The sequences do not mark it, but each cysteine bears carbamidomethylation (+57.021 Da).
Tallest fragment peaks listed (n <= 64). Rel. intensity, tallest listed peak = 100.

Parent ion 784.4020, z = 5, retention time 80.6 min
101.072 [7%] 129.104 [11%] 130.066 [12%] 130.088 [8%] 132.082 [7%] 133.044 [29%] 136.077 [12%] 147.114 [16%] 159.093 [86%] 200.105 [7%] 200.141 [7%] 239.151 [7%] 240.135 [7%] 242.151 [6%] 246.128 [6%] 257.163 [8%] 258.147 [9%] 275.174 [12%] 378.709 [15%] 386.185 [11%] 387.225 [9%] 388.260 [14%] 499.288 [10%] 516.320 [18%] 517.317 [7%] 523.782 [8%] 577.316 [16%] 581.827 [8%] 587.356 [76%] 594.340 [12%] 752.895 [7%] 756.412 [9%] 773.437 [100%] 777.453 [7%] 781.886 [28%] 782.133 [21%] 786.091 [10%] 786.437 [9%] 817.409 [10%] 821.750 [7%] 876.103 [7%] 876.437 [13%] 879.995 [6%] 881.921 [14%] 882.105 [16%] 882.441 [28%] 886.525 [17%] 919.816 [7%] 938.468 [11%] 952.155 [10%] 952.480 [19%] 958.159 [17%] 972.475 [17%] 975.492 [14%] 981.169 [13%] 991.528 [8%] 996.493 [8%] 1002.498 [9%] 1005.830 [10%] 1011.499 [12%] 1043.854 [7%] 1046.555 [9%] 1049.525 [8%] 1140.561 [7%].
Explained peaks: 147.114 -> y1 +K; 275.174 -> y2 +Q; 388.260 -> y3 +I; 516.320 -> y4 +Q; 587.356 -> y5 +A; 773.437 -> y6 +W; 387.225 -> y6(2+); 886.525 -> y7 +L; 1046.555 -> y8 +C; 523.782 -> y8(2+); 952.480 -> y23(3+); 257.163 -> b2 +QK; 594.340 -> b5 +THV; 581.827 -> b10(2+); 882.105 -> b22(3+); 919.816 -> b23(3+) +L; 958.159 -> b24(3+) +D; 1011.499 -> b25(3+) +C; 129.104 -> y1-H2O; 130.088 -> y1-NH3; 258.147 -> y2-NH3; 499.288 -> y4-NH3; 756.412 -> y6-NH3; 378.709 -> y6-NH3(2+); 239.151 -> b2-H2O; 240.135 -> b2-NH3; 577.316 -> b5-NH3; 101.072 -> a1; 200.105 -> internal AQ; 242.151 -> internal LQ; 386.185 -> internal WAQ; 133.044 -> imm. C(cam); 136.077 -> imm. Y; 159.093 -> imm. W; 882.441 -> b22(3+) isotope
Best candidate: QKTHVPMLQVWTADKPHPQEEYLDCLWAQIQK [0.90]
Elemental formula: C177H269N47O50S2 | Calculated mass: 3916.9393 Da | Measured neutral mass: 3916.974 Da | Stretches of unproven order: Q1-K2, T3-V5, P6-Q9, W11-Y22

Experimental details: Material from Homo sapiens was analysed. Recorded for this sample: extract: whole proteome; method: triplex SILAC (light/medium/heavy), basic reversed-phase fractionation, Q Exactive; silac mix: light lenalidomide 1 uM, medium lenalidomide 10 uM, heavy DMSO; fraction: 01. Proteins were proteolysed with trypsin. Note that fragmentation was by HCD.